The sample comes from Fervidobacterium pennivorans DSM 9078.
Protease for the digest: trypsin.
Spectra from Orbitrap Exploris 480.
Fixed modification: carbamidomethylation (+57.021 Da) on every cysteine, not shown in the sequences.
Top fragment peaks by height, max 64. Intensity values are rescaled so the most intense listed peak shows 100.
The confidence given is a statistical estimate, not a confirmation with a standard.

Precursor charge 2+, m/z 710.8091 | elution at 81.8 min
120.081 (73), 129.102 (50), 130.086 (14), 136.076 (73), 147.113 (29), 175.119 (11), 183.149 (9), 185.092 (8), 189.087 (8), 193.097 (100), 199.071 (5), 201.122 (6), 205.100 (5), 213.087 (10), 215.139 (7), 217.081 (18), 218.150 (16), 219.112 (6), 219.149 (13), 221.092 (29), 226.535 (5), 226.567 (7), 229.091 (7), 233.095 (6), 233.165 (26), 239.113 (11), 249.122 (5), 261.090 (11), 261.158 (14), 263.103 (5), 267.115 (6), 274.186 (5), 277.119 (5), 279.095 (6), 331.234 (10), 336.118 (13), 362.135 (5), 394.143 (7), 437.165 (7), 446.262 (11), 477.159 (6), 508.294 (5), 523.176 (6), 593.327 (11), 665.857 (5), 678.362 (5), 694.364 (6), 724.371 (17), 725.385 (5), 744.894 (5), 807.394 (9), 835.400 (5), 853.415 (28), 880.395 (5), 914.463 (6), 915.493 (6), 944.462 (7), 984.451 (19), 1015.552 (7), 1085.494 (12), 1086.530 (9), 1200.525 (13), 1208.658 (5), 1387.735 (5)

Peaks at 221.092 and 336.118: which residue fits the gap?
The separation is 115.026, consistent with aspartate (D) at residue mass 115.027.

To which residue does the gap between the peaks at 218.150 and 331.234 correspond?
The interval measures 113.084 and matches leucine or isoleucine (L/I), residue mass 113.084.

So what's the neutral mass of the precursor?
1419.604 Da, obtained as 2 × (m/z − 1.00728).

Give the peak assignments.
147.11: y1; 218.15: y2; 331.23: y3; 446.26: y4; 593.33: y5; 724.37: y6; 853.42: y7; 984.45: y8; 1085.49: y9; 1200.53: y10; 221.09: b2; 336.12: b3; 437.17: b4; 129.10: y1-H2O; 130.09: y1-NH3; 201.12: y2-NH3; 835.40: y7-H2O; 193.10: a2; 189.09: internal DT-CO; 199.07: internal DT-H2O; 205.10: internal TM-CO; 217.08: internal DT; 233.10: internal TM; 261.09: internal ME; 263.10: internal FD; 279.10: internal YD; 362.14: internal TME; 394.14: internal MFD; 120.08: imm F; 136.08: imm Y

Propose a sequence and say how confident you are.
* GYDTMEMFDIAK [secure]

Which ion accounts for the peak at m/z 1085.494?
m/z 1085.494, ion y9, the last 9 residues (TMEMFDIAK), charge 1+.

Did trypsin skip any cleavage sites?
No site was missed.

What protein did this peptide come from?
Transcriptional regulator with HTH domain and aminotransferase domain (Ferpe_0343, H9UAE1), residues 345 to 356.